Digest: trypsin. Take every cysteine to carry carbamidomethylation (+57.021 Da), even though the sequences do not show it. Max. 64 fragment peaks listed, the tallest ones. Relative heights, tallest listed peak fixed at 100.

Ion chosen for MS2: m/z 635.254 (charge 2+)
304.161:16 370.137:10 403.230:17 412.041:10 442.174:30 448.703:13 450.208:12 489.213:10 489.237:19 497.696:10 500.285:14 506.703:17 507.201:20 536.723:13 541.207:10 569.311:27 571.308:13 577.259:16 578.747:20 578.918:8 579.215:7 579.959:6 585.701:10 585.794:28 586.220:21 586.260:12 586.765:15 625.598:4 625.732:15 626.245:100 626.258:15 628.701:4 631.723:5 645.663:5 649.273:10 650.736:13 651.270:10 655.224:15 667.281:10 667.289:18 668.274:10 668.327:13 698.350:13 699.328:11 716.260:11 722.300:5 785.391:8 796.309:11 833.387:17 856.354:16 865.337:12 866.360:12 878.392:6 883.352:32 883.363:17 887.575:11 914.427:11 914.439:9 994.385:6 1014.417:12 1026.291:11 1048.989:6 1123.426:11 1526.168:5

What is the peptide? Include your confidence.
QEESES[+79.9663]PVER
Confidence: very strong

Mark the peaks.
304.161 y(2), 403.230 y(3), 500.285 y(4), 667.281 y(5), 883.352 y(7), 442.174 y(7)(2+), 506.703 y(8)(2+), 569.311 y(5)-98, 649.273 y(5)-18, 698.350 y(6)-98, 785.391 y(7)-98, 865.337 y(7)-18, 914.427 y(8)-98, 994.385 y(8)-18, 497.696 y(8)-18(2+), 1123.426 y(9)-18, 586.260 precursor-98(2+), 626.245 precursor-18(2+), 507.201 y(8)(2+) isotope, 586.765 precursor-98(2+) isotope

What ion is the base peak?
It is precursor-18(2+) at m/z 626.245: the whole peptide after loss of water.

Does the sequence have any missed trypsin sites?
No site was missed.

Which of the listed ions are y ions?
y2, y3, y4, y5, y7 and y8.

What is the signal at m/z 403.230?
m/z 403.230 is labelled y(3), which refers to the last 3 residues (VER), charge 1+.